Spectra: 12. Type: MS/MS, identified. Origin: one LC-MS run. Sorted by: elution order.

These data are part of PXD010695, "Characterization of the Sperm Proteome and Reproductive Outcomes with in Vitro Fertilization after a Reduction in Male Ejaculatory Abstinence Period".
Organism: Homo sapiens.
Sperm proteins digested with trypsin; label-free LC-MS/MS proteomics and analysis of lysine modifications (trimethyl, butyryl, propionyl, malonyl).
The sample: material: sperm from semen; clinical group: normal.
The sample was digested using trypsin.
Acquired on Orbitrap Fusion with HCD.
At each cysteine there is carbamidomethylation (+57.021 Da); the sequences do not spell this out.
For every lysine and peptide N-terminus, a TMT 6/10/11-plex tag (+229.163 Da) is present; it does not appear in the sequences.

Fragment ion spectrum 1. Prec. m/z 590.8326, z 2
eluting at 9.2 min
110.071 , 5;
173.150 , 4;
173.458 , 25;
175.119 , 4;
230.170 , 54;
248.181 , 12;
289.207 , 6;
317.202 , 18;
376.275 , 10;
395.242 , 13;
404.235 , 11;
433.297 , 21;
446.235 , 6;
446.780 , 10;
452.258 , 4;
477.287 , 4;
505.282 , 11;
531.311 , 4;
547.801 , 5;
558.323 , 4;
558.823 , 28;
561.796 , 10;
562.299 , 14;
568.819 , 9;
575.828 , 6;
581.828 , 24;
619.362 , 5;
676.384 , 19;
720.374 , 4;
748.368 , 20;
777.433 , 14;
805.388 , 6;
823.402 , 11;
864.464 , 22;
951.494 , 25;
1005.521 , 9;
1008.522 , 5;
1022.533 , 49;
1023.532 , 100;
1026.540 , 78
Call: SSTGGEGK, almost certain, 99%
Formula: C43[13C]8H87N11[15N]2O18 | Share of listed intensity explained: 38% | Organism: Homo sapiens
Assignments:
- 376.275: y1 +K
- 433.297: y2 +G
- 619.362: y4 +GE
- 676.384: y5 +G
- 777.433: y6 +T
- 864.464: y7 +S
- 317.202: b1 +S
- 404.235: b2 +S
- 505.282: b3 +T
- 562.299: b4 +G
- 748.368: b6 +GE
- 805.388: b7 +G
- 289.207: a1
- 477.287: a3
- 720.374: a6
- 581.828: parent-H2O(2+)
- 230.170: tag ion

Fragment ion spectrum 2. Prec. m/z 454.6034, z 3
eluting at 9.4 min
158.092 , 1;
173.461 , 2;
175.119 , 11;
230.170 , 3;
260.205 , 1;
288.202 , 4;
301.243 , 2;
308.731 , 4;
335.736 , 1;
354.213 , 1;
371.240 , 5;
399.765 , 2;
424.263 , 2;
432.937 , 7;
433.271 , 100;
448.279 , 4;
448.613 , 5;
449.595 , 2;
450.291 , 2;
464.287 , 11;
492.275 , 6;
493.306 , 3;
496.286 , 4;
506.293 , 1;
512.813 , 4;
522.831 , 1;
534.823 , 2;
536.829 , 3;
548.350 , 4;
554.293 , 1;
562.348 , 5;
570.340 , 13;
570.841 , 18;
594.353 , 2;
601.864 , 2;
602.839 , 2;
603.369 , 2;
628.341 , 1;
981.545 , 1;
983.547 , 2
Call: M(ox)KQEPVR, highly likely, 90%
Formula: C53[13C]8H106N14[15N]2O16S | Share of listed intensity explained: 53%
Assignments:
- 175.119: y1 +R
- 371.240: y3 +PV
- 628.341: y5 +QE
- 493.306: y6(2+) +K
- 496.286: b4(2+)
- 594.353: b6(2+) +PV
- 158.092: y1-NH3
- 354.213: y3-NH3
- 433.271: parent-CH4SO(3+)
- 230.170: tag ion

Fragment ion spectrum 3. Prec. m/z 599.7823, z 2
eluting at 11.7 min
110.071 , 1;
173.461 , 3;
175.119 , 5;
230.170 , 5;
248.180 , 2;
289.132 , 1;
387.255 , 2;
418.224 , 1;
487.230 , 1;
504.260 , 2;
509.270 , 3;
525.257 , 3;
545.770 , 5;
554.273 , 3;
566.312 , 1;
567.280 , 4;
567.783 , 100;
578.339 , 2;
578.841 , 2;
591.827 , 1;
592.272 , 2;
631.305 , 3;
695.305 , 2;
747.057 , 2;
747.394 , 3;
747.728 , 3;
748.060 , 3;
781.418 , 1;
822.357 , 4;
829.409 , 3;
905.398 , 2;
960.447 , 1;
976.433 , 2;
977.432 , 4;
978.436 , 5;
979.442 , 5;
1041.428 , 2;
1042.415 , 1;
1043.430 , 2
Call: M(ox)GCTPTMR, highly likely, 90%
Formula: C44[13C]4H84N13[15N]O15S3 | Share of listed intensity explained: 64% | Organism: Homo sapiens
Assignments:
- 175.119: y1 +R
- 504.260: y4 +PTM
- 822.357: y7 +GCT
- 695.305: b4
- 289.132: y2-NH3
- 487.230: y4-NH3
- 631.305: b4-CH4SO
- 829.409: b6-CH4SO
- 960.447: b7-CH4SO
- 567.783: parent-CH4SO(2+)
- 230.170: tag ion

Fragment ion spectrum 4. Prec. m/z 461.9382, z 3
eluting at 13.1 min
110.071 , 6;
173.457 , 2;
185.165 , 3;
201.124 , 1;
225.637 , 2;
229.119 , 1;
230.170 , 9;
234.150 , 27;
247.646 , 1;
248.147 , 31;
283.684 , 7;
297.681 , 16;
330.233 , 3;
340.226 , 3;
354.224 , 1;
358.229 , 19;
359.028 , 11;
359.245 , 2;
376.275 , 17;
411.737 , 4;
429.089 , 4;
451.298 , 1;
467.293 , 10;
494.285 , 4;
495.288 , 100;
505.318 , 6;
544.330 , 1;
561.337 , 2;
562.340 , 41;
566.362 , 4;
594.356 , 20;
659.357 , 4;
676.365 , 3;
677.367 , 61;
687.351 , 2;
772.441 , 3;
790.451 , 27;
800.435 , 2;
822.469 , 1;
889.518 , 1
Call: QHVIDGEK, almost certain, 99%
Formula: C55[13C]8H104N14[15N]2O18 | Share of listed intensity explained: 84% | Organism: Homo sapiens
Assignments:
- 376.275: y1 +K
- 505.318: y2 +E
- 562.340: y3 +G
- 677.367: y4 +D
- 790.451: y5 +I
- 889.518: y6 +V
- 358.229: b1 +Q
- 495.288: b2 +H
- 248.147: b2(2+)
- 594.356: b3 +V
- 297.681: b3(2+)
- 354.224: b4(2+) +I
- 822.469: b5 +D
- 411.737: b5(2+)
- 359.245: y1-NH3
- 544.330: y3-H2O
- 659.357: y4-H2O
- 772.441: y5-H2O
- 330.233: a1
- 467.293: a2
- 566.362: a3
- 201.124: ID-CO internal
- 229.119: ID internal
- 110.071: imm(H)
- 230.170: tag ion

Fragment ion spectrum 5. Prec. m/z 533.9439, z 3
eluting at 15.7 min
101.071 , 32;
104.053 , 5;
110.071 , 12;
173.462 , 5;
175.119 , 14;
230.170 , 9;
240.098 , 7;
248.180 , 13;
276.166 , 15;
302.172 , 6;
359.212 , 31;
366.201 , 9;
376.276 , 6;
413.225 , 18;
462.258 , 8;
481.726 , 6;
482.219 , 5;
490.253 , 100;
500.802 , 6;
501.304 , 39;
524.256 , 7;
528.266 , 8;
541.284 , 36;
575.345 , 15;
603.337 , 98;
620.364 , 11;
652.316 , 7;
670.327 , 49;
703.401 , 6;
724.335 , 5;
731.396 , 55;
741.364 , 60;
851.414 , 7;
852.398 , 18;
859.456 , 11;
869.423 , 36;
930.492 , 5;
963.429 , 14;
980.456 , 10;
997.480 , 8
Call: EMIQQAEQHTR, almost certain, 99%
Formula: C63[13C]4H111N20[15N]O22S | Share of listed intensity explained: 85% | Organism: Homo sapiens
Assignments:
- 175.119: y1 +R
- 276.166: y2 +T
- 413.225: y3 +H
- 541.284: y4 +Q
- 670.327: y5 +E
- 741.364: y6 +A
- 869.423: y7 +Q
- 997.480: y8 +Q
- 359.212: b1 +E
- 490.253: b2 +M
- 603.337: b3 +I
- 731.396: b4 +Q
- 859.456: b5 +Q
- 930.492: b6 +A
- 524.256: y4-NH3
- 652.316: y5-H2O
- 724.335: y6-NH3
- 851.414: y7-H2O
- 852.398: y7-NH3
- 980.456: y8-NH3
- 462.258: a2
- 575.345: a3
- 703.401: a4
- 528.266: parent-NH3(3+)
- 101.071: imm(Q)
- 104.053: imm(M)
- 110.071: imm(H)
- 230.170: tag ion

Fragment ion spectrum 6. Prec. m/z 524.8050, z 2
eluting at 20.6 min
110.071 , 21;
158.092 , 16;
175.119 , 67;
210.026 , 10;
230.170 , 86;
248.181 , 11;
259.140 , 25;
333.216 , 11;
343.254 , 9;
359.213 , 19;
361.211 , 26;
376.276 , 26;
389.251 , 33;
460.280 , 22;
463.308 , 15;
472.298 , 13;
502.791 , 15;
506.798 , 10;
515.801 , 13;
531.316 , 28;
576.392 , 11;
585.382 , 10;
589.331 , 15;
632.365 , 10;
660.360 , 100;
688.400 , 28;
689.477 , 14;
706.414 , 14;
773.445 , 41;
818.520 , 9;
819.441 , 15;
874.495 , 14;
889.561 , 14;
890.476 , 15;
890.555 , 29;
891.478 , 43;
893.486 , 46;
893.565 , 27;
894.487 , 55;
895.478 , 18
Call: MVAELTR, almost certain, 99%
Formula: C42[13C]4H82N11[15N]O13S | Share of listed intensity explained: 53% | Organism: Homo sapiens
Assignments:
- 175.119: y1 +R
- 389.251: y3 +LT
- 589.331: y5 +AE
- 688.400: y6 +V
- 361.211: b1 +M
- 460.280: b2 +V
- 531.316: b3 +A
- 660.360: b4 +E
- 773.445: b5 +L
- 874.495: b6 +T
- 158.092: y1-NH3
- 259.140: y2-NH3
- 333.216: a1
- 632.365: a4
- 515.801: parent-H2O(2+)
- 230.170: tag ion

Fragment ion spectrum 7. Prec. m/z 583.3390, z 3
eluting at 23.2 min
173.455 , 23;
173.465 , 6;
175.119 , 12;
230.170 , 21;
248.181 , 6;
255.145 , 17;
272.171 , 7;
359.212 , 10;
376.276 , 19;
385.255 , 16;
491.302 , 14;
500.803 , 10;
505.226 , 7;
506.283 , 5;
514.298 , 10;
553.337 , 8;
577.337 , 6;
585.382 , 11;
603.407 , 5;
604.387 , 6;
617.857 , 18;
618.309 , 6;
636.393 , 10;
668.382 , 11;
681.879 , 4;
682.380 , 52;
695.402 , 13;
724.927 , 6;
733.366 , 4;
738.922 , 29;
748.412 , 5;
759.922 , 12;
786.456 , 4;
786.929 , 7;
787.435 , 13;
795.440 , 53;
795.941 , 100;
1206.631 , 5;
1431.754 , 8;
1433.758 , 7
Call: EFLEKEELPR, almost certain, 99%
Formula: C74[13C]8H132N16[15N]2O23 | Share of listed intensity explained: 40% | Organism: Homo sapiens
Assignments:
- 175.119: y1 +R
- 272.171: y2 +P
- 385.255: y3 +L
- 514.298: y4 +E
- 500.803: y6(2+) +KE
- 695.402: y9(2+) +FLE
- 359.212: b1 +E
- 506.283: b2 +F
- 748.412: b4 +LE
- 553.337: b5(2+) +K
- 617.857: b6(2+) +E
- 682.380: b7(2+) +E
- 738.922: b8(2+) +L
- 255.145: y2-NH3
- 577.337: parent-H2O(3+)
- 230.170: tag ion

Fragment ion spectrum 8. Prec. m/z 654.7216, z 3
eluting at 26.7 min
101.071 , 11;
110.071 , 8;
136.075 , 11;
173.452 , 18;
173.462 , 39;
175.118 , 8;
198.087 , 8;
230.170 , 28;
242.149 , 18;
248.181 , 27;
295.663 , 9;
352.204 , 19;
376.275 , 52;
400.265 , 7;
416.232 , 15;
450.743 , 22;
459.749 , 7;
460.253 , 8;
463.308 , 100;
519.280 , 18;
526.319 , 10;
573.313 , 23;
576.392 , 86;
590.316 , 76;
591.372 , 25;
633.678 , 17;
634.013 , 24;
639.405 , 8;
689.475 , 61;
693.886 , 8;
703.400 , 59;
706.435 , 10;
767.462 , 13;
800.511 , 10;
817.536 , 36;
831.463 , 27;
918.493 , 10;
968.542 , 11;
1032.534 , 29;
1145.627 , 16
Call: M(ox)AAALQSNIQLISK, almost certain, 99%
Formula: C80[13C]8H154N20[15N]2O25S | Share of listed intensity explained: 69% | Organism: Homo sapiens
Assignments:
- 376.275: y1 +K
- 463.308: y2 +S
- 576.392: y3 +I
- 689.475: y4 +L
- 817.536: y5 +Q
- 519.280: b3 +M(ox)AA
- 590.316: b4 +A
- 703.400: b5 +L
- 831.463: b6 +Q
- 918.493: b7 +S
- 1032.534: b8 +N
- 1145.627: b9 +I
- 800.511: y5-NH3
- 400.265: y5-H2O(2+)
- 526.319: b4-CH4SO
- 639.405: b5-CH4SO
- 767.462: b6-CH4SO
- 968.542: b8-CH4SO
- 242.149: LQ internal
- 101.071: imm(Q)
- 230.170: tag ion

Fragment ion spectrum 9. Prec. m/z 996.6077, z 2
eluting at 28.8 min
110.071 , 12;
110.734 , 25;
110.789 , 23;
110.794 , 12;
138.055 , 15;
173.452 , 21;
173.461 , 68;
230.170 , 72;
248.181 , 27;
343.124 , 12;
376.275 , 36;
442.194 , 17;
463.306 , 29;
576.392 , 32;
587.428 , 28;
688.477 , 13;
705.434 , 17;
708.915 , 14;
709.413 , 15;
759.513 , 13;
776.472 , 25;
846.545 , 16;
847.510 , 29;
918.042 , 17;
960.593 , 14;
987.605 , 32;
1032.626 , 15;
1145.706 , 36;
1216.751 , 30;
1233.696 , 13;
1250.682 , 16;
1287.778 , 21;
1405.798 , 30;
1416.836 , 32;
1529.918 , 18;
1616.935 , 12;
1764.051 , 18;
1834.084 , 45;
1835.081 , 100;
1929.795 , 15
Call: KTASWLAAELSK, almost certain, 99%
Formula: C83[13C]12H157N18[15N]3O24 | Share of listed intensity explained: 57%
Assignments:
- 376.275: y1 +K
- 463.306: y2 +S
- 576.392: y3 +L
- 705.434: y4 +E
- 776.472: y5 +A
- 847.510: y6 +A
- 960.593: y7 +L
- 1233.696: y9 +SW
- 1405.798: y11 +TA
- 587.428: b1 +K
- 688.477: b2 +T
- 759.513: b3 +A
- 846.545: b4 +S
- 1032.626: b5 +W
- 1145.706: b6 +L
- 1216.751: b7 +A
- 1287.778: b8 +A
- 1416.836: b9 +E
- 708.915: b9(2+)
- 1529.918: b10 +L
- 1616.935: b11 +S
- 987.605: parent-H2O(2+)
- 230.170: tag ion
- 709.413: b9(2+) iso1

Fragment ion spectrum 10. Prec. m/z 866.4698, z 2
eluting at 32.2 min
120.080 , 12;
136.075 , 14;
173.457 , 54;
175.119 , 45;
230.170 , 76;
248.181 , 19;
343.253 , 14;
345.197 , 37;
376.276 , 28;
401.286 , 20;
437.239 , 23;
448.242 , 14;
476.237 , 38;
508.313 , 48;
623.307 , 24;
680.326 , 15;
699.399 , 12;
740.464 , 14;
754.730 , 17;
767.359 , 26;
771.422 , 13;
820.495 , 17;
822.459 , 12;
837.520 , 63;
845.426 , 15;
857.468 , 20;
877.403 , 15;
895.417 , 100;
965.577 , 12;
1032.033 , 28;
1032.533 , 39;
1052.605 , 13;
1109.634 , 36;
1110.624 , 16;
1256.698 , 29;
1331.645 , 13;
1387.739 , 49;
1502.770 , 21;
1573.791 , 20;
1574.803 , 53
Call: DMFGSQPPLELIR, almost certain, 99%
Formula: C75[13C]4H127N18[15N]O22S | Share of listed intensity explained: 63% | Organism: Homo sapiens
Assignments:
- 175.119: y1 +R
- 401.286: y3 +LI
- 740.464: y6 +PLE
- 837.520: y7 +P
- 965.577: y8 +Q
- 1052.605: y9 +S
- 1109.634: y10 +G
- 1256.698: y11 +F
- 1387.739: y12 +M
- 345.197: b1 +D
- 476.237: b2 +M
- 623.307: b3 +F
- 680.326: b4 +G
- 767.359: b5 +S
- 895.417: b6 +Q
- 1331.645: b10
- 820.495: y7-NH3
- 877.403: b6-H2O
- 448.242: a2
- 857.468: parent-H2O(2+)
- 437.239: PPLE internal
- 120.080: imm(F)
- 230.170: tag ion

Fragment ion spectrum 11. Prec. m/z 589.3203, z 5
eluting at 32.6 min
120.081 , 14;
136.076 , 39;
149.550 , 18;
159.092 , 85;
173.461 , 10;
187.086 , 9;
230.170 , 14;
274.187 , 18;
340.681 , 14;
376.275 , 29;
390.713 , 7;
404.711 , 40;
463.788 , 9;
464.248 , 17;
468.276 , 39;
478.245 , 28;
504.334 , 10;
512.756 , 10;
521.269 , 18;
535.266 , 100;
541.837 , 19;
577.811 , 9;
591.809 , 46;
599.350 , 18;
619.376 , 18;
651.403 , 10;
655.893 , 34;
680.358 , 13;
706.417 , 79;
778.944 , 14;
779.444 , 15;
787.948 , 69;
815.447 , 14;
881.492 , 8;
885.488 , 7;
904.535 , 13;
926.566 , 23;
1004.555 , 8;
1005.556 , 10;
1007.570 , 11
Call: THPDQFNLWYTLDRPPIGWK, almost certain, 99%
Formula: C134[13C]8H206N32[15N]2O34 | Share of listed intensity explained: 79% | Organism: Homo sapiens
Assignments:
- 376.275: y1 +K
- 619.376: y3 +GW
- 926.566: y6 +PPI
- 463.788: y6(2+)
- 541.837: y7(2+) +R
- 599.350: y8(2+) +D
- 655.893: y9(2+) +L
- 706.417: y10(2+) +T
- 787.948: y11(2+) +Y
- 468.276: b2 +TH
- 680.358: b4 +PD
- 340.681: b4(2+)
- 404.711: b5(2+) +Q
- 478.245: b6(2+) +F
- 535.266: b7(2+) +N
- 591.809: b8(2+) +L
- 778.944: y11-H2O(2+)
- 120.081: imm(F)
- 136.076: imm(Y)
- 159.092: imm(W)
- 230.170: tag ion
- 779.444: y11-H2O(2+) iso1

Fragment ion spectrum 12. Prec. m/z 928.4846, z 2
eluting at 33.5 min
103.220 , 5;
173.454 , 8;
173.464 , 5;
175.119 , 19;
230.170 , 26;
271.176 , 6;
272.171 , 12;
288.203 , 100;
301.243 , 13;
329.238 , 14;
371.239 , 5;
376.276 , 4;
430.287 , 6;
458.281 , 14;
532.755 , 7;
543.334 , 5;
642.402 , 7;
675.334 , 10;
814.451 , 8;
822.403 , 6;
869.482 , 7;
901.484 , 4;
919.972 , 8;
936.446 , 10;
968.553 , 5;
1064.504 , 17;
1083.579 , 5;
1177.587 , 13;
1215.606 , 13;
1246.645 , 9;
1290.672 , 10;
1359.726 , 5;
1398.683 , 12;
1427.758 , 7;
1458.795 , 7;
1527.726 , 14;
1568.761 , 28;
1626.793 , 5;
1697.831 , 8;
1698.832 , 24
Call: VEGCFNQLLYDIR, almost certain, 99%
Formula: C80[13C]4H131N20[15N]O24S | Share of listed intensity explained: 66% | Organism: Homo sapiens
Assignments:
- 175.119: y1 +R
- 288.203: y2 +I
- 1398.683: y11
- 1527.726: y12 +E
- 329.238: b1 +V
- 458.281: b2 +E
- 675.334: b4 +GC
- 822.403: b5 +F
- 936.446: b6 +N
- 1064.504: b7 +Q
- 1177.587: b8 +L
- 1290.672: b9 +L
- 1568.761: b11 +YD
- 271.176: y2-NH3
- 301.243: a1
- 430.287: a2
- 919.972: parent-NH3(2+)
- 230.170: tag ion